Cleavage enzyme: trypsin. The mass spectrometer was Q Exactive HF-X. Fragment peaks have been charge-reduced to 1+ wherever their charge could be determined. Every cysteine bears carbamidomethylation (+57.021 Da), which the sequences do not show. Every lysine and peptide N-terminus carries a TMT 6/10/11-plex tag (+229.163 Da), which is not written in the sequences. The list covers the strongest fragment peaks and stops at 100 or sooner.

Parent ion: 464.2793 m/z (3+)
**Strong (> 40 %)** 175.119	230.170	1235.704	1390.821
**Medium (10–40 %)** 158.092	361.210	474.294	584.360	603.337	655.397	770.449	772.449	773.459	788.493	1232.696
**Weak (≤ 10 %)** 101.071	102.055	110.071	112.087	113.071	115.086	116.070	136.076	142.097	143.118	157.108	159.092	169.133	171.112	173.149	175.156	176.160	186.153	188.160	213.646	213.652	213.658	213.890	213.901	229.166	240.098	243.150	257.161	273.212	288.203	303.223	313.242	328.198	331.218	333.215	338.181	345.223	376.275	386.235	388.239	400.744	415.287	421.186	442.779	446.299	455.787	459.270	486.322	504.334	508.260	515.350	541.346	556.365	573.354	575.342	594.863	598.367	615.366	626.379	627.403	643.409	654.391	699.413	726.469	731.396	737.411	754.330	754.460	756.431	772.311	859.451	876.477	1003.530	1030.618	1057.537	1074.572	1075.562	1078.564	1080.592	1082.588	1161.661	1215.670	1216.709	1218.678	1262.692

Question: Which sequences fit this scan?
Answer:
1. MIEQQKR, 0.99

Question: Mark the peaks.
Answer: 101.071 [Q immonium]; 102.055 [E immonium]; 112.087 [R-NH3 immonium]; 157.108 [y1-H2O]; 158.092 [y1-NH3]; 175.119 [y1]; 230.170 [whole tag]; 333.215 [a1]; 361.210 [b1]; 386.235 [y4-NH3^2+]; 446.299 [a2]; 459.270 [y5^2+]; 474.294 [b2]; 515.350 [y2-NH3]; 575.342 [a3]; 603.337 [b3]; 643.409 [y3-NH3]; 731.396 [b4]; 788.493 [y4]; 859.451 [b5]; 1030.618 [y6]; 1216.709 [b6]; 1390.821 [precursor]

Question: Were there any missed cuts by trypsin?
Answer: It contains 1, located after K6.

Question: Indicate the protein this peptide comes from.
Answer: U5 small nuclear ribonucleoprotein 40 kDa protein (SNRNP40, Q96DI7), residues 1 to 7.

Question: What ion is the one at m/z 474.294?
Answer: mz=474.294; ion=b2; description=the first 2 residues (MI), charge 1+